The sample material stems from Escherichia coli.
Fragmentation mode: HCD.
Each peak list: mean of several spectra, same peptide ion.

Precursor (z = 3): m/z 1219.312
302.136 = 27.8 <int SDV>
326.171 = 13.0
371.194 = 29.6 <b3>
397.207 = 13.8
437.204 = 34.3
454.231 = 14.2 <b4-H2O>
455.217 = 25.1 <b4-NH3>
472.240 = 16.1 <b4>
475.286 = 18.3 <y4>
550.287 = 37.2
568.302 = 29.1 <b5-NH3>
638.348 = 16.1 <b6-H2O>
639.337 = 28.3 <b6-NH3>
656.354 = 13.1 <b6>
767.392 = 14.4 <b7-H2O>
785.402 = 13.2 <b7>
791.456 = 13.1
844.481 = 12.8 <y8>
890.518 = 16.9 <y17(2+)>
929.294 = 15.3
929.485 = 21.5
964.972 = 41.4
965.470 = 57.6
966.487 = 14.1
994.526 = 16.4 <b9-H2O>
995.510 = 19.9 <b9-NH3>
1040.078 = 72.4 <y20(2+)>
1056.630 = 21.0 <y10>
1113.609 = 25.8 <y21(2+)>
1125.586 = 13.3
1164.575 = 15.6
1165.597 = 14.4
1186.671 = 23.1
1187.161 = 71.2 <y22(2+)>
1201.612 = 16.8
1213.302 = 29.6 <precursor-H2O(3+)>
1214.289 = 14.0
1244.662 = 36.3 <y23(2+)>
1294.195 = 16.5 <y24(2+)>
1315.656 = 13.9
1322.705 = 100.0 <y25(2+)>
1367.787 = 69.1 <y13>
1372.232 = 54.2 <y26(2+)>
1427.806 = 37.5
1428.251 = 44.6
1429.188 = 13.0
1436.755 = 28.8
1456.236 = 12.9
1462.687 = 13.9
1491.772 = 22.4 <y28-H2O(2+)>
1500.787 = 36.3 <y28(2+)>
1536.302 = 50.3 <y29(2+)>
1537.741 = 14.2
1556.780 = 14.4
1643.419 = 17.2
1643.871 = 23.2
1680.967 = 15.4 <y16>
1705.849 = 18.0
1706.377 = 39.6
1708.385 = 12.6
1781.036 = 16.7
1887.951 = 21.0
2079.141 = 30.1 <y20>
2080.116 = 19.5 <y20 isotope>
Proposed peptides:
1) QLETLAEQVGVDFFPSDVGQKPVDIVNAALKEAK, probability 99%
PTMs: none | Elemental formula: C164H263N41O53 | Calculated monoisotopic mass: 3654.9145 Da | Explained intensity: 58% | Protein match: Signal recognition particle protein (ffh, P0AGD7) | Protein positions: 147-180 | Protein's organism: Escherichia coli | Order not shown by the fragments: Q1-E3, P15-D17, G19-K21, P22-D24, I25-V26, N27-L30, K31-K34